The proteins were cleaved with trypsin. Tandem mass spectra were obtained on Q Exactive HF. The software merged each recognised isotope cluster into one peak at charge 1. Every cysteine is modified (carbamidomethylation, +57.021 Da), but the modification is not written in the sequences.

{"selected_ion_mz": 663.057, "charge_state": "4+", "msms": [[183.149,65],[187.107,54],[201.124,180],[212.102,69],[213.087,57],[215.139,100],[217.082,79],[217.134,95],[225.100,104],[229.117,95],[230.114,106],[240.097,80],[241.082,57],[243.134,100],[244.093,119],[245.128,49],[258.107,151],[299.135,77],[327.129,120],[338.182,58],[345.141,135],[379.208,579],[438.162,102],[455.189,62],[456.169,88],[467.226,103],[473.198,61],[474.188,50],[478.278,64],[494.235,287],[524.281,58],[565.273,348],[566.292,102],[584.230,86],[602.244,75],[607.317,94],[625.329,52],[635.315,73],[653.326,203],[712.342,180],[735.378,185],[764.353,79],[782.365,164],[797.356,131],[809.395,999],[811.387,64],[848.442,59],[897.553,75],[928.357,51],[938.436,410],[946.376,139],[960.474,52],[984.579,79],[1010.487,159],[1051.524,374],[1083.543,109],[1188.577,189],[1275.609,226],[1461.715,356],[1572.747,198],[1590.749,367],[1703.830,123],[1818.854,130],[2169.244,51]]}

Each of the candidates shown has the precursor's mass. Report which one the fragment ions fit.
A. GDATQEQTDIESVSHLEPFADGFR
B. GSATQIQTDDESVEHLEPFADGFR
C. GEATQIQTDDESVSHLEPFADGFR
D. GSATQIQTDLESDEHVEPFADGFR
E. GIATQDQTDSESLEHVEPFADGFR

A, sequence GDATQEQTDIESVSHLEPFADGFR.

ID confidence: 0.99
Matched peaks: y3 379.208 | y4 494.235 | y5 565.273 | y6 712.342 | y7 809.395 | y8 938.436 | y9 1051.524 | y10 1188.577 | y11 1275.609 | y13 1461.715 | y14 1590.749 | y15 1703.830 | y16 1818.854 | b3 244.093 | b4 345.141 | b5 473.198 | b6 602.244 | b9 946.376 | y14-H2O 1572.747 | b4-H2O 327.129 | b5-H2O 455.189 | b5-NH3 456.169 | b6-H2O 584.230 | b9-H2O 928.357 | int. SV 187.107 | int. DI-CO 201.124 | int. TQ-H2O 212.102 | int. IE-CO 215.139 | int. TD 217.082 | int. PF-CO 217.134 | int. SH 225.100 | int. DI 229.117 | int. TQ 230.114 | int. QE-H2O 240.097 | int. IE 243.134 | int. PF 245.128 | int. QE 258.107 | int. SHL 338.182 | int. SHLE 467.226